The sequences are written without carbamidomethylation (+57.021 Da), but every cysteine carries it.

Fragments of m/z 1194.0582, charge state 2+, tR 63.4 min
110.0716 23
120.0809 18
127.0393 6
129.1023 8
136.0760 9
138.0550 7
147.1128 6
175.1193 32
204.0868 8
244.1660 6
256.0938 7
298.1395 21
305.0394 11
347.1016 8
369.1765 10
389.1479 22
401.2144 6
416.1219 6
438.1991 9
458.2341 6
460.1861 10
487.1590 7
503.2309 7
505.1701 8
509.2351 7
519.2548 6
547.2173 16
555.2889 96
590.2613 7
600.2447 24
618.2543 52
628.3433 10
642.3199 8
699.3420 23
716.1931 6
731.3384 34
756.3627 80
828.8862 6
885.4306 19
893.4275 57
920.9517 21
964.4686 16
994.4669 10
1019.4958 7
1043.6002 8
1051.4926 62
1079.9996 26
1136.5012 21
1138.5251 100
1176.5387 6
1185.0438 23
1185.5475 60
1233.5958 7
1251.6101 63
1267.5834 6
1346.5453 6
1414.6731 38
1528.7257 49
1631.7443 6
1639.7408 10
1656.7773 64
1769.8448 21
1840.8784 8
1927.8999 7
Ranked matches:
1) LDCASAIQNYLSGTHGGSPGPER 99%
Mods: only the fixed ones
Chemical formula: C99H155N31O36S
Calculated monoisotopic mass: 2386.0972 Da
Explained intensity: 85%
Bonds covered: 20 of 22
Protein: UNC5C-like protein (UNC5CL, Q8IV45)
Position in protein: 481-503
Organism: Homo sapiens
Observed mass: 2386.102 Da
Ion assignments: y(1) +R at 175.1193, y(3) +PE at 401.2144, y(4) +G at 458.2341, y(5) +P at 555.2889, y(6) +S at 642.3199, y(7) +G at 699.3420, y(8) +G at 756.3627, y(9) +H at 893.4275, y(10) +T at 994.4669, y(11) +G at 1051.4926, y(12) +S at 1138.5251, y(13) +L at 1251.6101, y(14) +Y at 1414.6731, y(15) +N at 1528.7257, y(16) +Q at 1656.7773, y(16)(2+) at 828.8862, y(17) +I at 1769.8448, y(17)(2+) at 885.4306, y(18) +A at 1840.8784, y(18)(2+) at 920.9517, y(19) +S at 1927.8999, y(19)(2+) at 964.4686, y(21)(2+) +CA at 1079.9996, b(3) +LDC at 389.1479, b(4) +A at 460.1861, b(5) +S at 547.2173, b(6) +A at 618.2543, b(7) +I at 731.3384, b(10) +QNY at 1136.5012, b(15) at 1631.7443, y(13)-H2O at 1233.5958, y(16)-NH3 at 1639.7408, b(6)-H2O at 600.2447, a(6) at 590.2613, precursor-H2O(2+) at 1185.0438, precursor-NH3(2+) at 1185.5475, int. DCA at 347.1016, int. IQNY at 519.2548, imm. H at 110.0716, imm. Y at 136.0760

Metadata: Biological source: Homo sapiens. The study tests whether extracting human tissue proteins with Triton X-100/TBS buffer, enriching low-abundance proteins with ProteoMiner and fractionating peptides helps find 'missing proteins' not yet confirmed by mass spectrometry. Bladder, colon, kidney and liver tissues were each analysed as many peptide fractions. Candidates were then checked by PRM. Proteolysis was carried out with trypsin. Fragmentation = HCD.